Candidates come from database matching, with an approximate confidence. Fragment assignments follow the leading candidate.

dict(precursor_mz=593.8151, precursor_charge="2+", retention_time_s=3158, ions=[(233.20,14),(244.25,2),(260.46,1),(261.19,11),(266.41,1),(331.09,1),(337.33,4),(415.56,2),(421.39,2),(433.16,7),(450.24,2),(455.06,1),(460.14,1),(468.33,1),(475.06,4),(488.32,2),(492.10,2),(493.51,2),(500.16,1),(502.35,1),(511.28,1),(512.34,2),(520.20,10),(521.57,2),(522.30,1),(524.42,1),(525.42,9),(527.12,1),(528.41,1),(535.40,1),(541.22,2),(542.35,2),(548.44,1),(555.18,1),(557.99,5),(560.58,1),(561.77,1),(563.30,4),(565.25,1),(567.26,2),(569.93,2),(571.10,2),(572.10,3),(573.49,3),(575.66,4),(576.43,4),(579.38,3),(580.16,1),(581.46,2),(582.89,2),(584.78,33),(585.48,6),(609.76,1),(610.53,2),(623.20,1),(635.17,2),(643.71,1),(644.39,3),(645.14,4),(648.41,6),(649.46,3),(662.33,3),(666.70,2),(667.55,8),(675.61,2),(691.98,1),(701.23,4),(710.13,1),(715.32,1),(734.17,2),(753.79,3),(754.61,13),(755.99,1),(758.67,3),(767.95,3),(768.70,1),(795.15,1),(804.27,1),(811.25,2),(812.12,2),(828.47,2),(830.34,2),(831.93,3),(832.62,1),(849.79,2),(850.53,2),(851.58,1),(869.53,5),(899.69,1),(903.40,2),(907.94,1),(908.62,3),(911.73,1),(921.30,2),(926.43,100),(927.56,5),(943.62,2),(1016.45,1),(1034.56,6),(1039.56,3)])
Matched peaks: y3 +AIK[+6.0201] at 337.33, y5 +GM at 525.42, y7 +AA at 667.55, y8 +S at 754.61, y9 +D at 869.53, y10 +G at 926.43, y11 +L at 1039.56, b2 +FL at 261.19, b4 +GD at 433.16, b5 +S at 520.20, b7 +AA at 662.33, b11 at 1034.56, y6-NH3 at 579.38, y10-H2O at 908.62, b7-H2O at 644.39, a2 at 233.20, a6 at 563.30, prec-H2O++ at 584.78, y10 13C at 927.56
Plausible peptides:
* FLGDSAAGMAIK[+6.0201]: 99%
Modified residues: a heavy SILAC label on K12
Precursor error: -0.2 ppm
Explained intensity: 60%
Cleavages seen: 8 of 11
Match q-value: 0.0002
From protein: Hypoxia up-regulated protein 1 (Hyou1, Q9JKR6)
Protein positions: 80-91
Protein's organism: Mus musculus
Neutral mass: 1185.616 Da
Residues the ladder does not order: G8-M9, A10-I11

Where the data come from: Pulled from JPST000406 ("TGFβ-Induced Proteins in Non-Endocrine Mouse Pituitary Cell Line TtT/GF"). Source species: Mus musculus. Experimental condition: strain: TtT/GF; material: cultured cells; silac mix: vehicle (light) and SB431542 TGFβ receptor I inhibitor (heavy); fraction: fraction 23. Protease used: trypsin. Spectra were acquired on LTQ Orbitrap. Fragment m/z values are accurate only to about 0.5.